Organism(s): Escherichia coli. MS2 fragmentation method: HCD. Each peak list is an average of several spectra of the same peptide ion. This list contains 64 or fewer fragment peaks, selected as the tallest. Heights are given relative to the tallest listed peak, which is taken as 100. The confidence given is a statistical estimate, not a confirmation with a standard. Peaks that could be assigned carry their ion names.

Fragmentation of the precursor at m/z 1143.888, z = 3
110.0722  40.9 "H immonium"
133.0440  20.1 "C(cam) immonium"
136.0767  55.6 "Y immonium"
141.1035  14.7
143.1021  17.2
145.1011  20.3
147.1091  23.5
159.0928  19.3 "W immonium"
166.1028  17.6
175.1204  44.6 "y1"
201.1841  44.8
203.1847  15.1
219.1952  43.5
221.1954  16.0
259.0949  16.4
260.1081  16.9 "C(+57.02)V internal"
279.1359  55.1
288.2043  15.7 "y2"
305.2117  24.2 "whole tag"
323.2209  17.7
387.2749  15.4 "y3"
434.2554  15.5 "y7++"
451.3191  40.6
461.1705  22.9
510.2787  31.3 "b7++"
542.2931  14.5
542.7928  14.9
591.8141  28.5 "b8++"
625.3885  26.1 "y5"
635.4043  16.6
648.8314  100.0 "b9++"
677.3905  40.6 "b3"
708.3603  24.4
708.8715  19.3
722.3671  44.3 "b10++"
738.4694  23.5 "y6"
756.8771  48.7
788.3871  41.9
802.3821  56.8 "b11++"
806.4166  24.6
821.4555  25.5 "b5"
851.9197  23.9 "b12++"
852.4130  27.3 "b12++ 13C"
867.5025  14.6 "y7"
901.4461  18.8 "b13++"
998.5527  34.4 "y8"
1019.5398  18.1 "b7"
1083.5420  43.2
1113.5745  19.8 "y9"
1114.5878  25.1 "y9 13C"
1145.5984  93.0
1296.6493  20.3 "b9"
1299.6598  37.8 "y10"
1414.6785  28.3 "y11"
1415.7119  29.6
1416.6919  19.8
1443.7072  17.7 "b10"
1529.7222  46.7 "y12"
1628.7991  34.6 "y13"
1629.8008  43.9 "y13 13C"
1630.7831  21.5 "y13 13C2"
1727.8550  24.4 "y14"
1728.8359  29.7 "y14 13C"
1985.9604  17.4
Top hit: (+304.21)-RTDGSPTYNFC(+57.02)VVVDDWDMEITHVIR
Assignment confidence: firm
Other candidates: none found
Mods: an iTRAQ 8-plex tag on the N-terminus and carbamidomethylation on C11
Bond coverage: 20 of 25
Protein: Glutamate--tRNA ligase (gltX, P04805)
Location: 174-199
Organism: Escherichia coli
Order not fixed by the main ion series: R1-D3, G4-S5, P6-T7, T22-H23